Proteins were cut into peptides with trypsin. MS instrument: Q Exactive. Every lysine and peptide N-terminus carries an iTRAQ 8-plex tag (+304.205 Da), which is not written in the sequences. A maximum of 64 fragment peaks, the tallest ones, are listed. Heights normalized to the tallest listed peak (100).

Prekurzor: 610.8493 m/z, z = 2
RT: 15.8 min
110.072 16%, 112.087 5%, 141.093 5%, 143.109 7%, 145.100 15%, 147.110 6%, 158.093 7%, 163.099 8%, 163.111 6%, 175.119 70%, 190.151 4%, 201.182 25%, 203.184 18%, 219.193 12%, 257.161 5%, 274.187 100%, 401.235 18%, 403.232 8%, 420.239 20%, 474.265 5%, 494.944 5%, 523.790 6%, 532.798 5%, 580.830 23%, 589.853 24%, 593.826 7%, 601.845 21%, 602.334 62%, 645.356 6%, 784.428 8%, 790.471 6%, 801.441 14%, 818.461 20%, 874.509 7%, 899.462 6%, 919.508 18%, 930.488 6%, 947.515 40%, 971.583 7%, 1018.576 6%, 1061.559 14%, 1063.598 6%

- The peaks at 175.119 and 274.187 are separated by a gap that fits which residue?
  A difference of 99.068 is observed; it matches valine (V), residue mass 99.068.

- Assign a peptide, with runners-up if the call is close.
  1. DRLEEVR | 0.95

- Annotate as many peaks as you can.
  175.119 -> y1+, 274.187 -> y2+, 403.232 -> y3+, 645.356 -> y5+, 401.235 -> y6++, 420.239 -> b1+, 818.461 -> b4+, 947.515 -> b5+, 474.265 -> b5++, 523.790 -> b6++, 158.093 -> y1-NH3+, 257.161 -> y2-NH3+, 784.428 -> y6-NH3+, 801.441 -> b4-NH3+, 930.488 -> b5-NH3+, 790.471 -> a4+, 601.845 -> precursor-H2O++, 602.334 -> precursor-NH3++, 112.087 -> immonium R-NH3